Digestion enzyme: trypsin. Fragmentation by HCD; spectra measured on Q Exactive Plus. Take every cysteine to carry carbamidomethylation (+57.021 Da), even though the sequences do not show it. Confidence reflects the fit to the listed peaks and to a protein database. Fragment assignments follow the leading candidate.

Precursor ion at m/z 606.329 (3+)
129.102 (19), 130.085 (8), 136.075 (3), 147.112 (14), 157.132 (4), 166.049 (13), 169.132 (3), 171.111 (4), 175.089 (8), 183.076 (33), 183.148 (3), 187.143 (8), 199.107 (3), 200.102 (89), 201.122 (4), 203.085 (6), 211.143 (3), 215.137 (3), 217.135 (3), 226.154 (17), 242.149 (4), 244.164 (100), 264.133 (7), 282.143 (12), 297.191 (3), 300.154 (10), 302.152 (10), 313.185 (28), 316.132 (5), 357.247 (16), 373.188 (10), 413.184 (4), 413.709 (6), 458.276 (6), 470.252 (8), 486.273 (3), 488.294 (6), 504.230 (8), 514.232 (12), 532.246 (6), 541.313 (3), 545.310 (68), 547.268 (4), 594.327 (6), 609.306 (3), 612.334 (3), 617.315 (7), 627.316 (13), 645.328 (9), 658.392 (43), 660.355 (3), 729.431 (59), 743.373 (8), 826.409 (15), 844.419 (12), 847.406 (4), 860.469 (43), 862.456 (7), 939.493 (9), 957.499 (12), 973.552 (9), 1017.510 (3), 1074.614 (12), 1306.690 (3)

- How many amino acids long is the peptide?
  The peptide has 17 residues.

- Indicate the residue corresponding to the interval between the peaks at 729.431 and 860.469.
  It works out to 131.038, which fits methionine (M) (residue mass 131.040).

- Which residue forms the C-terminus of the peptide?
  K, lysine.

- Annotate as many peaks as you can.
  129.10: y1-H2O; 130.09: y1-NH3; 147.11: y1; 171.11: int. LG; 175.09: int. MA-CO; 183.08: b2-NH3; 183.15: int. LP-CO; 187.14: int. TL-CO; 199.11: int. PT; 200.10: b2; 203.09: int. MA; 211.14: int. LP; 215.14: int. TL; 226.15: y2-H2O; 242.15: int. QL; 244.16: y2; 282.14: int. PTT-H2O; 300.15: int. PTT; 302.15: int. LGM; 313.19: b3; 357.25: y3; 373.19: int. MALG; 545.31: y5; 594.33: b6-H2O; 612.33: b6; 645.33: y12-NH3 2+; 658.39: y6; 729.43: y7; 743.37: b7; 826.41: b8-H2O; 844.42: b8; 860.47: y8; 939.49: b9-H2O; 957.50: b9; 973.55: y9; 1306.69: y12

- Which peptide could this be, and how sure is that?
  AQLPTTMTLMALGMLPK
Match confidence: high